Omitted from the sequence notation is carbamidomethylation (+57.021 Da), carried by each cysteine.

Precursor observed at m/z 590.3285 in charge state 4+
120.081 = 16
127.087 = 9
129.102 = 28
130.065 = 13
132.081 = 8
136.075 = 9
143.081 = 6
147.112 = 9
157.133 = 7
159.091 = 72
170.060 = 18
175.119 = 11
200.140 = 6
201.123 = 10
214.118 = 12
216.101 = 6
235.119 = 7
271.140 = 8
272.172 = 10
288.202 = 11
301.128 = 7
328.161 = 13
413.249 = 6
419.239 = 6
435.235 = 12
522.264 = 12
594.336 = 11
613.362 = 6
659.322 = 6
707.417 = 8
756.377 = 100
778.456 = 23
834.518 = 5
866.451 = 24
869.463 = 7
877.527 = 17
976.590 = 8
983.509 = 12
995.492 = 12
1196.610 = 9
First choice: AIK(carb)HTIAVVWGGVNIPHSPYR - 55%; (carb)-AIKHTIAVVWGGVNIPHSPYR - 30%
Same sequence; the site is what is uncertain.
Matched peaks under the best match:
136.08  immonium Y
157.13  a2
159.09  immonium W
175.12  y1
214.12  VN internal
235.12  PH internal
271.14  GVN internal
301.13  WGG internal
328.16  GGVN internal
435.24  y3
522.26  y4
594.34  b5
659.32  y5
707.42  b6
756.38  y6
778.46  b7
869.46  y7
877.53  b8
976.59  b9
983.51  y8
1196.61  y11

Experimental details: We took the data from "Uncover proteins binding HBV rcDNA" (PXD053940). The sample was sourced from Homo sapiens. The proteins underwent trypsin digestion. The mass spectrometer used was Orbitrap Exploris 480, with HCD as the fragmentation method.